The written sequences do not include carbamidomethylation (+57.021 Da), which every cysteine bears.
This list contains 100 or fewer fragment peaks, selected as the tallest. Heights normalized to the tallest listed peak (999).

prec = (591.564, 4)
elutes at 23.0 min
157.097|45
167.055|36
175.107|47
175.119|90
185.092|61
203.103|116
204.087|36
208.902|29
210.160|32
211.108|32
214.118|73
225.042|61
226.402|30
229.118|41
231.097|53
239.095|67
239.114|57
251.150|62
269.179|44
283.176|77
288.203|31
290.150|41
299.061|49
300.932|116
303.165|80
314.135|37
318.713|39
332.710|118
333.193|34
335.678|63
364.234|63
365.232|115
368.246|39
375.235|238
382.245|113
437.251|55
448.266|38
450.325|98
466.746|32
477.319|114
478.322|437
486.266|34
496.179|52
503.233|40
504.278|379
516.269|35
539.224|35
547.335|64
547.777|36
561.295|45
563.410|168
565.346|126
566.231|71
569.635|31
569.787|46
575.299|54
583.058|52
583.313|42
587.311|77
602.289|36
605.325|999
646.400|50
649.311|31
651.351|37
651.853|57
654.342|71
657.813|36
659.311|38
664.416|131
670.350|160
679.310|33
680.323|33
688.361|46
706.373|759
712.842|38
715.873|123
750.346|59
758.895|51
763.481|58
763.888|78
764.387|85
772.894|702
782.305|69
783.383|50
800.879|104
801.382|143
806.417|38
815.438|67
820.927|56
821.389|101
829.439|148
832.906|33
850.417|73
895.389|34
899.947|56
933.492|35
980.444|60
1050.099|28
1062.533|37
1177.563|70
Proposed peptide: KVHTVVVSAQHDENITTESLR
ID confidence: high, 99%
Other candidates: none
Modified residues: none
Monoisotopic mass: 2362.2241 Da
Intensity explained: 64%
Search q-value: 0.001
Specificity: one end was not made by the enzyme
Matched peaks: 175.119 y(1), 288.203 y(2), 375.235 y(3), 504.278 y(4), 605.325 y(5), 303.165 y(5)++, 706.373 y(6), 933.492 y(8), 1062.533 y(9), 1177.563 y(10), 657.813 y(11)++, 800.879 y(14)++, 850.417 y(15)++, 899.947 y(16)++, 365.232 b(3), 565.346 b(5), 283.176 b(5)++, 664.416 b(6), 332.710 b(6)++, 763.481 b(7), 382.245 b(7)++, 651.351 b(12)++, 715.873 b(13)++, 772.894 b(14)++, 829.439 b(15)++, 486.266 y(4)-H2O, 688.361 y(6)-H2O, 712.842 y(12)-H2O++, 210.160 b(2)-H2O, 448.266 b(4)-H2O, 547.335 b(5)-H2O, 646.400 b(6)-H2O, 763.888 b(14)-H2O++, 764.387 b(14)-NH3++, 820.927 b(15)-NH3++, 587.311 parent-NH3++++, 175.107 TT-CO internal, 185.092 TT-H2O internal, 203.103 TT internal, 231.097 TE internal, 239.114 HT internal, 437.251 VHTV internal, 496.179 HDEN internal, 651.853 b(12)++ iso1, 801.382 y(14)++ iso1

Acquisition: The sample was digested using trypsin. Instrument = Q Exactive HF; fragmentation = HCD.